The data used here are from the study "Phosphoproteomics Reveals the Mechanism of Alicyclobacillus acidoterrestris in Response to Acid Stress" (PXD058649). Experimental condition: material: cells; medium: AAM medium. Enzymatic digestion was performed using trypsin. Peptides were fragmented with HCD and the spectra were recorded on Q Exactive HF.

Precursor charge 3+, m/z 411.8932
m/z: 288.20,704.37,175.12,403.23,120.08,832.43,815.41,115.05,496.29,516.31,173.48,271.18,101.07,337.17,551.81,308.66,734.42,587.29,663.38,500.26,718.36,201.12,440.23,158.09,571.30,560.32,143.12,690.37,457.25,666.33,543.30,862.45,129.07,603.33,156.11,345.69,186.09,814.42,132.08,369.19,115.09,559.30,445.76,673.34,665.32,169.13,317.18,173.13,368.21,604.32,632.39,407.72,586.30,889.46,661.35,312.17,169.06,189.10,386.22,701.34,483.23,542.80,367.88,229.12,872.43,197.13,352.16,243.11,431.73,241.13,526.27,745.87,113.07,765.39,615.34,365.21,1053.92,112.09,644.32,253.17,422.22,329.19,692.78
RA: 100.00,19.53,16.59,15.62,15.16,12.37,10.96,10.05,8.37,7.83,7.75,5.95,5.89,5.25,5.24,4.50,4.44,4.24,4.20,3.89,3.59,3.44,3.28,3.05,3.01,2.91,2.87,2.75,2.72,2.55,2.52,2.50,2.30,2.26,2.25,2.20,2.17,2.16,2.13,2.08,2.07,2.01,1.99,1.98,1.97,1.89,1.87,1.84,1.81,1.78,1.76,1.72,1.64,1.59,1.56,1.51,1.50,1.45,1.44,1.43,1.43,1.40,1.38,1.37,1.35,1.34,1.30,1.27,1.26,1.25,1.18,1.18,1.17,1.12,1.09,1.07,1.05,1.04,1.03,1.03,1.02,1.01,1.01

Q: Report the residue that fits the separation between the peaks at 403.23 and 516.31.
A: A gap of 113.08 fits leucine or isoleucine (L/I), residue mass 113.08.

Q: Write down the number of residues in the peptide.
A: Peptide length = 11 residues.

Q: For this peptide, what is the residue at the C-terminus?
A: R (arginine).

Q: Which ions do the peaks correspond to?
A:
mz,ion
101.07,imm. Q
112.09,imm. R-NH3
115.05,b2
120.08,imm. F
158.09,y1-NH3
175.12,y1
186.09,internal GQ
201.12,internal LD-CO
229.12,internal LD
243.11,b3
271.18,y2-NH3
288.20,y2
329.19,internal TRA
386.22,internal QTR
403.23,y3
407.72,b8-NH3²⁺
445.76,y7²⁺
457.25,internal QTRA
483.23,b5-NH3
496.29,y8²⁺
500.26,b5
516.31,y4
543.30,a6
551.81,y9-NH3²⁺
560.32,y9²⁺
571.30,b6
663.38,y5
690.37,a7
701.34,b7-NH3
718.36,b7
734.42,y6
814.42,b8-NH3

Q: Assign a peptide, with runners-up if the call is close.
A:
#1 GGQTRAFLDIR, probability 0.99